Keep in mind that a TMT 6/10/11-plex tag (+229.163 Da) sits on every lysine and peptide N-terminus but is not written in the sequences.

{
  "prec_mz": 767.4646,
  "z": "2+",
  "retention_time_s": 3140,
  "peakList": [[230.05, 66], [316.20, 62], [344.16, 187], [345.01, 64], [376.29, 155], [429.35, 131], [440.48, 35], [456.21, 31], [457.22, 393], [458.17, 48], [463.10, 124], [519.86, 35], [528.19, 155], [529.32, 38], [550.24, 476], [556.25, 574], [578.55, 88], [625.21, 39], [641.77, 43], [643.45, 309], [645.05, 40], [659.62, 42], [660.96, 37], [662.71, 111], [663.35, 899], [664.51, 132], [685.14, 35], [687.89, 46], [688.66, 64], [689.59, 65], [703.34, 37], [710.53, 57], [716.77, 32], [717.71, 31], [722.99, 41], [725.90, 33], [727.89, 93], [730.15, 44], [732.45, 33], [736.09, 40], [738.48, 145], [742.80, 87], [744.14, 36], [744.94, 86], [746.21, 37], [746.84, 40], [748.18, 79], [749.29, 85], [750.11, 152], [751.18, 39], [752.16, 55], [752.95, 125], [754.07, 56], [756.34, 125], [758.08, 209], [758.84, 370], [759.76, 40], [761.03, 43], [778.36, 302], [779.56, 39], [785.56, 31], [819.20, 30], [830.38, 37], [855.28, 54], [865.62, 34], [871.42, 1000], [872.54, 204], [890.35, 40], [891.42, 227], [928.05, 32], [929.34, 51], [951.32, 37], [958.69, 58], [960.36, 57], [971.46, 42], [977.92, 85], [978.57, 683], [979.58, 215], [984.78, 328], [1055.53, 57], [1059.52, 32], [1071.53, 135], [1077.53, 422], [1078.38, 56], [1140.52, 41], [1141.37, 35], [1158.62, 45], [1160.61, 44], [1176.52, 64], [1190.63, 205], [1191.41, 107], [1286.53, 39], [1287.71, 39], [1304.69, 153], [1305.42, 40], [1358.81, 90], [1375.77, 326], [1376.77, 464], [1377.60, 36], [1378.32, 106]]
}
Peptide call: NLVSLDISSK (almost certain)
Chemical formula: C62[13C]8H122N14[15N]2O21
Calculated monoisotopic mass: 1532.9180 Da
Precursor mass error: -2.2 ppm
Residues whose order the peaks leave open: none
Fragment ions:
376.29,y1
463.10,y2
550.24,y3
663.35,y4
778.36,y5
891.42,y6
978.57,y7
1077.53,y8
1190.63,y9
344.16,b1
457.22,b2
556.25,b3
643.45,b4
756.34,b5
871.42,b6
1071.53,b8
1158.62,b9
1059.52,y8-H2O
625.21,b4-H2O
738.48,b5-H2O
1140.52,b9-H2O
316.20,a1
429.35,a2
528.19,a3
758.84,parent-H2O++
458.17,b2 isotope
664.51,y4 isotope
872.54,b6 isotope
979.58,y7 isotope
1078.38,y8 isotope
1141.37,b9-H2O isotope

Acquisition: This sample is of Homo sapiens origin. Biotin-labelled nuclear lysates enriched on streptavidin beads, on-bead LysC/trypsin digestion, TMT labelling, pooling, basic reversed-phase fractionation into 24 fractions; nanoLC on Accucore C18, Orbitrap Fusion with SPS-MS3 TMT quantification. Conditions of this sample: material: nuclear lysate; extract: streptavidin enrichment of biotin-tagged chromatin proteins. The sample was digested using trypsin. Fragment spectra were generated by CID and measured on LTQ Orbitrap. Fragments were measured at unit resolution, so match them within 0.5 m/z.